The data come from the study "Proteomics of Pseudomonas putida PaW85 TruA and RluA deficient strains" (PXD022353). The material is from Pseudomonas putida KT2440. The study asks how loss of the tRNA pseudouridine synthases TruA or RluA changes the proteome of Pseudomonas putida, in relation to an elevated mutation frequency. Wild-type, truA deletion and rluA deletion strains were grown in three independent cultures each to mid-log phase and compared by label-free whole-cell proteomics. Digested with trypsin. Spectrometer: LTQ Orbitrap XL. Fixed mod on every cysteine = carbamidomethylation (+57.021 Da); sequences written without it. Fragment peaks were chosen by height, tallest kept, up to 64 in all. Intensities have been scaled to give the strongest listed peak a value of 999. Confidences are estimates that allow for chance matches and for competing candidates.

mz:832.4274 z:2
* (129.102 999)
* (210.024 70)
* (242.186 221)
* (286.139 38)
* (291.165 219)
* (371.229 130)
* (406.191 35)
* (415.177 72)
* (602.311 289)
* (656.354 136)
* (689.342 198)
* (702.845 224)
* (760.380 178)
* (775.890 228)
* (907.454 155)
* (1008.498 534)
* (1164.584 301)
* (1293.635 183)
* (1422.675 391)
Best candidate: IKEEGVTFASPVDGSK 99%
Mass error: -3.7 ppm | Intensity explained: 97% | Bond coverage: 11 of 15 | Species: Pseudomonas putida | Measured neutral mass: 1662.840 Da
Fragment assignments:
129.102 y1-H2O
1008.498 y10
1422.675 y14
1164.584 y12
602.311 y6
775.890 y15++
702.845 y14-H2O++
242.186 b2
291.165 y3
689.342 y7
1293.635 y13
760.380 y8
907.454 y9
656.354 b6
371.229 b3
286.139 internal-EGV
406.191 y4